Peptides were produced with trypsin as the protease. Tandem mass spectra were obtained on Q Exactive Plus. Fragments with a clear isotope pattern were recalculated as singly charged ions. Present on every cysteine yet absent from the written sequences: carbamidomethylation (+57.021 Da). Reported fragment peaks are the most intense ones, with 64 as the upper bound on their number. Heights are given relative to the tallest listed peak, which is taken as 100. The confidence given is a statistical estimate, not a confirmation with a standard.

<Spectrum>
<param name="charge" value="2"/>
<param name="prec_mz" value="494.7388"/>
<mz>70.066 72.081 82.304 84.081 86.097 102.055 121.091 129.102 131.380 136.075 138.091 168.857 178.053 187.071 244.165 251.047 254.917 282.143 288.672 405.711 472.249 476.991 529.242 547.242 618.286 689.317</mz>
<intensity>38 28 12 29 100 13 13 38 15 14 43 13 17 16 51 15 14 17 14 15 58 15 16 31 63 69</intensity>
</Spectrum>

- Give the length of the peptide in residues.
  It contains 9 residues.

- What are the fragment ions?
  y4 547.242, y5 618.286, y6 689.317, b2 187.071, y4-H2O 529.242, b3-H2O 282.143, a1 102.055, immonium L/I 86.097

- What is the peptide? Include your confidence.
  EGLAAENER
Reliability: 99%

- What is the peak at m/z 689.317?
  The ion y6 accounts for m/z 689.317: the last 6 residues (AAENER), charge 1+.

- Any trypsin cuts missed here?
  Zero.

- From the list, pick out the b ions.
  b2.

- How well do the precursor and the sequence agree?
  Theoretical m/z 494.7383; mass error +0.9 ppm.